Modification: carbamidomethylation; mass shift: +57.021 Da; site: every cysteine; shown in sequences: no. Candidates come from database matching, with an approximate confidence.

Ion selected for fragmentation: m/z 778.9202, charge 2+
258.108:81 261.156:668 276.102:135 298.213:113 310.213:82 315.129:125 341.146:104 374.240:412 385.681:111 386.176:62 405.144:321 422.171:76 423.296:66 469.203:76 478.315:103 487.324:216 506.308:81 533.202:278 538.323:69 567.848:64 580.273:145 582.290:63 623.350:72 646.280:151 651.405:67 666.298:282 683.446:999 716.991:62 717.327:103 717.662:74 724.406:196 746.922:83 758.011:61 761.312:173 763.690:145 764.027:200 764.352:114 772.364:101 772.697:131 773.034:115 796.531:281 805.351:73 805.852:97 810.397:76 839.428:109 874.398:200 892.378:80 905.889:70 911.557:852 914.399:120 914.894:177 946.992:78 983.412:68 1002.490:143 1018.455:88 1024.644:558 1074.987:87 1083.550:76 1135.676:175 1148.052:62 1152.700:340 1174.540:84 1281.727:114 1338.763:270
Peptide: M[Oxidation]AGEQIDIPVIIGGK (confidence 99%)
Molecular formula: C68H117N17O22S | Precursor mass error: -1.4 ppm | Intensity explained: 62% | Cleavages seen: 10 of 14 | Source protein: L-glutamate gamma-semialdehyde dehydrogenase (pruA, Q1CZZ5) | Neutral mass: 1555.826 Da
Assigned peaks: 258.11: EQ internal, 261.16: y3, 276.10: b3, 310.21: IPV internal, 315.13: GEQ internal, 341.15: b4-CH4SO, 374.24: y4, 405.14: b4, 423.30: IPVI internal, 469.20: b5-CH4SO, 487.32: y5, 533.20: b5, 567.85: y11-H2O++, 582.29: b6-CH4SO, 683.45: y7, 746.92: precursor-CH4SO++, 761.31: b7, 796.53: y8, 810.40: b8-CH4SO, 874.40: b8, 911.56: y9, 1024.64: y10, 1135.68: y11-NH3, 1152.70: y11, 1338.76: y13

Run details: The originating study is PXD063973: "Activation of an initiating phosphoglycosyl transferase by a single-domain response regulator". Species sampled: Myxococcus xanthus DK 1622. Recorded for this sample: strain: DK1622 background; material: cells. The digest was prepared with trypsin. Peptides were fragmented with HCD and the spectra were recorded on Orbitrap Exploris 480.